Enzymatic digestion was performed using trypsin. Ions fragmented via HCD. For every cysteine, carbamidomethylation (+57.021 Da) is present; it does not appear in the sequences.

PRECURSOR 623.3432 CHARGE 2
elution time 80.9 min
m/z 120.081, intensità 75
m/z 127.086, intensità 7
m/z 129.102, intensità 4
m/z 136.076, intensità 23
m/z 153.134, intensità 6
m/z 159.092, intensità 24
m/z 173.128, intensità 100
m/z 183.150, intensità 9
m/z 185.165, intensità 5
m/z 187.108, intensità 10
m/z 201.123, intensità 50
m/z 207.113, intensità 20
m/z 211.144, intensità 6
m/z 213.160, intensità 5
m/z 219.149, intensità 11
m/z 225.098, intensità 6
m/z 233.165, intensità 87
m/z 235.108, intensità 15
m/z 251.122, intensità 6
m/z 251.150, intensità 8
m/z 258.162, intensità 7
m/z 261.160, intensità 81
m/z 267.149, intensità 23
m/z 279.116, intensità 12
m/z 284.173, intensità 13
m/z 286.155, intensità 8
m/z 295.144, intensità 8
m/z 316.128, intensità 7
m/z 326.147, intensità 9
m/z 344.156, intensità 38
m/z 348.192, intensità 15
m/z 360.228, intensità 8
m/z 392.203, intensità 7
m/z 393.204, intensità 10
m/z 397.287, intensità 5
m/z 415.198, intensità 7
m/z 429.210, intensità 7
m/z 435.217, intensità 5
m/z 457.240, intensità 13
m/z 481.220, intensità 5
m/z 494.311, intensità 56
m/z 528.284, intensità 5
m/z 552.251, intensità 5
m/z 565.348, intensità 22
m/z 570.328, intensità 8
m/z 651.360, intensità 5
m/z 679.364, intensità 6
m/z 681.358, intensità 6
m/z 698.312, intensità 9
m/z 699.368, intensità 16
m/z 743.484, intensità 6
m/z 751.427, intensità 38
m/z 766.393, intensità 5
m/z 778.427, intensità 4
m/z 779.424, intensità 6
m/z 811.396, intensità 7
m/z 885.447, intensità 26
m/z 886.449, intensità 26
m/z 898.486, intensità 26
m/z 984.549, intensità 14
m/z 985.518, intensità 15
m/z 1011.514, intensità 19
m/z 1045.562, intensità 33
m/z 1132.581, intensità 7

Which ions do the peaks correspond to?
ion	m/z
y(1)	153.134
y(2)	284.173
y(4)	494.311
y(5)	565.348
y(6)	751.427
y(7)	898.486
y(8)	1045.562
b(2)	201.123
b(3)	348.192
y(2)-NH3	267.149
a(2)	173.128
internal PI-CO	183.150
internal PI	211.144
internal FF	295.144
internal FFW	481.220
immonium F	120.081
immonium W	159.092

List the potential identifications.
TVFFWAPIMK[+6.0201]
Match confidence: 99%

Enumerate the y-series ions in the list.
y1, y2, y4, y5, y6, y7 and y8.

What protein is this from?
Mitochondrial pyruvate carrier 2 (MPC2, O95563), residues 40 to 49.

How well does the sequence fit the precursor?
The calculated m/z is 623.3434, so the error is -0.4 ppm.